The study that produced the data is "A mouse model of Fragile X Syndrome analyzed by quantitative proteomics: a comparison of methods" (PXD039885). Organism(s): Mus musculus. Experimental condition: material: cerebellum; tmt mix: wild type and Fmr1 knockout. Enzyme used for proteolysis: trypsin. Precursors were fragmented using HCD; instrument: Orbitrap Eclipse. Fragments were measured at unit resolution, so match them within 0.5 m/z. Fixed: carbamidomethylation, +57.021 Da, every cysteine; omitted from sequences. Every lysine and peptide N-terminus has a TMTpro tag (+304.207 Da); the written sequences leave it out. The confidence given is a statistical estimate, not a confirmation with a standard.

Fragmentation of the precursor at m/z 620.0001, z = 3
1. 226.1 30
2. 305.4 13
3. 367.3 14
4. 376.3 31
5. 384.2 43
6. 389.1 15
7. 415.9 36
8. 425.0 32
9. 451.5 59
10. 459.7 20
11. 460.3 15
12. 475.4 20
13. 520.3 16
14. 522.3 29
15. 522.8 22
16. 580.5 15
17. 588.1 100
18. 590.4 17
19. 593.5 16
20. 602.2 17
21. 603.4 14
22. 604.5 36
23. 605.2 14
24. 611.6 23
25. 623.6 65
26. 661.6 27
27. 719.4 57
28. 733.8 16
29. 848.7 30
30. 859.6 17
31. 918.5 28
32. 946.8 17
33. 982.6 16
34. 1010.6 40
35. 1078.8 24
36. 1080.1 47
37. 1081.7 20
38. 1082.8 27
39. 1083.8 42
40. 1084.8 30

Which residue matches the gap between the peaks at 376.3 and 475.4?
The match is valine (V): gap 99.1, residue mass 99.1.

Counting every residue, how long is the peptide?
Residues: 12.

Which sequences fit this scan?
AVEDM(+15.99)GSPQTAK (confidence 99%)

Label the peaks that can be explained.
b1 (376.3), y5++ (425.0), y1 (451.5), b2 (475.4), y2 (522.3), b3 (604.5), y3 (623.6), b4 (719.4), y5 (848.7), b7 (1010.6)

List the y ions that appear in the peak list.
y1, y2, y3 and y5.